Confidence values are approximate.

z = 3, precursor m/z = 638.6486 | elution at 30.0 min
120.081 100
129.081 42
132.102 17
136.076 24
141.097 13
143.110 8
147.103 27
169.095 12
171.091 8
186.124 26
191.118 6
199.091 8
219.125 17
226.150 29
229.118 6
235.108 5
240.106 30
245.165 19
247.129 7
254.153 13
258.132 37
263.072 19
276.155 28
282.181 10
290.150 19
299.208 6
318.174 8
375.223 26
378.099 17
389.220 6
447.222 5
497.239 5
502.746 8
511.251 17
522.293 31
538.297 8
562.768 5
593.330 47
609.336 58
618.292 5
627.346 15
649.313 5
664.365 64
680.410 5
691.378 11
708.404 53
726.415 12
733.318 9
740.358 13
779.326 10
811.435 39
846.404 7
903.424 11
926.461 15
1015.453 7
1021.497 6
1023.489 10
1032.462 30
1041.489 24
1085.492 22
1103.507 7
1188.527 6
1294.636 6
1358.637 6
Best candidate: [Carbamidomethyl]-EQLKAVM[Oxidation]DDFAAFVEK
P(correct): 30%
Alternatives: EQLK[Carbamidomethyl]AVM[Oxidation]DDFAAFVEK [25%]; E[Carbamidomethyl]QLKAVM[Oxidation]DDFAAFVEK [15%]
Neutral mass: 1912.924 Da
What each peak is (best match):
120.081 100 imm. F
129.081 42 unassigned
132.102 17 unassigned
136.076 24 unassigned
141.097 13 unassigned
143.110 8 unassigned
147.103 27 unassigned
169.095 12 unassigned
171.091 8 unassigned
186.124 26 unassigned
191.118 6 unassigned
199.091 8 unassigned
219.125 17 unassigned
226.150 29 unassigned
229.118 6 int. VE
235.108 5 unassigned
240.106 30 unassigned
245.165 19 unassigned
247.129 7 unassigned
254.153 13 unassigned
258.132 37 unassigned
263.072 19 int. M[Oxidation]D
276.155 28 y(2)
282.181 10 unassigned
290.150 19 int. FAA
299.208 6 int. KAV
318.174 8 unassigned
375.223 26 y(3)
378.099 17 int. M[Oxidation]DD
389.220 6 int. AAFV
447.222 5 int. AFVE
497.239 5 unassigned
502.746 8 unassigned
511.251 17 unassigned
522.293 31 y(4)
538.297 8 b(4)-18
562.768 5 unassigned
593.330 47 y(5)
609.336 58 b(5)-18
618.292 5 unassigned
627.346 15 b(5)
649.313 5 unassigned
664.365 64 y(6)
680.410 5 unassigned
691.378 11 unassigned
708.404 53 b(6)-18
726.415 12 b(6)
733.318 9 unassigned
740.358 13 unassigned
779.326 10 unassigned
811.435 39 y(7)
846.404 7 unassigned
903.424 11 unassigned
926.461 15 y(8)
1015.453 7 unassigned
1021.497 6 unassigned
1023.489 10 unassigned
1032.462 30 unassigned
1041.489 24 y(9)
1085.492 22 b(9)-18
1103.507 7 b(9)
1188.527 6 y(10)
1294.636 6 y(12)-64
1358.637 6 y(12)

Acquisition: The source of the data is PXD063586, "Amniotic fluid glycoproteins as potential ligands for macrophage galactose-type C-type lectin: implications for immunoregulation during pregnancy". Biological source: Homo sapiens. Experimental condition: material: amniotic fluid. The protease here was trypsin. Instrument for these spectra: Orbitrap Exploris 480.